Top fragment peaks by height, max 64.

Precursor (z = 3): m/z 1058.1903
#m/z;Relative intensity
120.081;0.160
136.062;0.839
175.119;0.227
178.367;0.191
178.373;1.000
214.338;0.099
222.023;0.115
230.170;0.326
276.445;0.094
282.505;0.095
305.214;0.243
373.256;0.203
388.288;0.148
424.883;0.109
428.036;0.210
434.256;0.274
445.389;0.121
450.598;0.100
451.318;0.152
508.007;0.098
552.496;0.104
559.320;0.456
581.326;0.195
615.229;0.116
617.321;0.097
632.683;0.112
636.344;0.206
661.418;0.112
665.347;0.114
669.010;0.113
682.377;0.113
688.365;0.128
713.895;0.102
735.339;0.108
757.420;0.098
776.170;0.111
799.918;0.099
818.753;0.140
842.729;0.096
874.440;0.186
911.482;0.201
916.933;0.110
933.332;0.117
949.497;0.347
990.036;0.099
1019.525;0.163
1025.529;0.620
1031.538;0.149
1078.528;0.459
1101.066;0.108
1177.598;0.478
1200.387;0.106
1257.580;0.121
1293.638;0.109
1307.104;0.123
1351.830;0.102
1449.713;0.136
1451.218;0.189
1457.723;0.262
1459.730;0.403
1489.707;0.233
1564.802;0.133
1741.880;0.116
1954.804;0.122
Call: [+304.2071]-EFTTQNQK[+304.2071]S[+79.9663]QDVGFWEGEVVR
Chance of being right: 0.99
Competing matches: n/a
Mods: a TMTpro tag on the N-terminus, a TMTpro tag on K8 and phosphorylation on S9 | Theoretical neutral mass: 3171.5523 Da | Share of listed intensity explained: 37% | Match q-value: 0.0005 | Taxon: Mus musculus | Measured neutral mass: 3171.549 Da | Residues whose order the peaks leave open: T4-Q5, Q7-D11, G13-F14, G17-E18
What each peak is: 120.081 imm F, 175.119 y1+, 305.214 whole tag, 373.256 y3+, 434.256 b1+, 559.320 y5+, 581.326 b2+, 682.377 b3+, 688.365 y6+, 874.440 y7+, 911.482 b5+, 949.497 b11-H3PO4++, 1025.529 b6+, 1078.528 y9+, 1101.066 b14-H3PO4++, 1177.598 y10+, 1489.707 y13-H3PO4+

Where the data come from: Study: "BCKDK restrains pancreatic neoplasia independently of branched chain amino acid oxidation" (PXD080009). The biological source of the sample is Mus musculus. Sample conditions: material: pancreas tissue; extract: phosphopeptide enrichment (Fe-NTA). The digesting enzyme was trypsin. The peptide ions were fragmented by HCD; the mass spectrometer was Orbitrap Fusion Lumos.